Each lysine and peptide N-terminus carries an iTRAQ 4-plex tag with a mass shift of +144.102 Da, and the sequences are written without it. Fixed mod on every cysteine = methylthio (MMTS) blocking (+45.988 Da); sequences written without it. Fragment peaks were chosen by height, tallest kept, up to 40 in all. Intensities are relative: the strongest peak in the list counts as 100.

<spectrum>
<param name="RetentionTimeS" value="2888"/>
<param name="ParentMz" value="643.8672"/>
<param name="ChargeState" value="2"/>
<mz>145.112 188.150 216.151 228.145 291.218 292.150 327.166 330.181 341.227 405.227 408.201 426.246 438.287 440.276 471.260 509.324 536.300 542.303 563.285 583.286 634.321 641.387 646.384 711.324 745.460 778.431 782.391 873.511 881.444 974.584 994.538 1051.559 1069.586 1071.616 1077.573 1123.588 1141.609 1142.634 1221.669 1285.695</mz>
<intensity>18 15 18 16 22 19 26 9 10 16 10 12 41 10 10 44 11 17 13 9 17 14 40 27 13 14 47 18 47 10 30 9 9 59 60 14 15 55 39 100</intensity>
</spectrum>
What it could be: {"APTGAVHAFK": "almost certain, 99%"}
Calculated mass: 1285.7386 Da
Precursor error: -14.6 ppm
From protein: NAD(P)/FAD-dependent oxidoreductase (DN052_09350, A0A2W1K2S0)
Neutral mass: 1285.720 Da
Order not shown by the fragments: P2-T3
Marked peaks:
mz,ion
188.150,a1
216.151,b1
291.218,y1
438.287,y2
471.260,b4
509.324,y3
536.300,y9(2+)
542.303,b5
641.387,b6
646.384,y4
745.460,y5
778.431,b7
873.511,y7
1071.616,y9

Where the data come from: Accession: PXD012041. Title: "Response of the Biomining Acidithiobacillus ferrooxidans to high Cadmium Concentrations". Material from Acidithiobacillus ferrooxidans ATCC 53993 was analysed. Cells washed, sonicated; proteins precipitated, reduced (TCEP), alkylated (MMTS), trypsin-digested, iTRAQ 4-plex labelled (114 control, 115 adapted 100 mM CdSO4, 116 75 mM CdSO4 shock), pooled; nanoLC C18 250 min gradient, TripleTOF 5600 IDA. The sample: strain: ATCC 53993; material: cells; itraq mix: control (114), adapted to 100 mM CdSO4 (115), 60 min shock in 75 mM CdSO4 (116). Protein cleavage by trypsin. Spectrometer: TripleTOF 5600.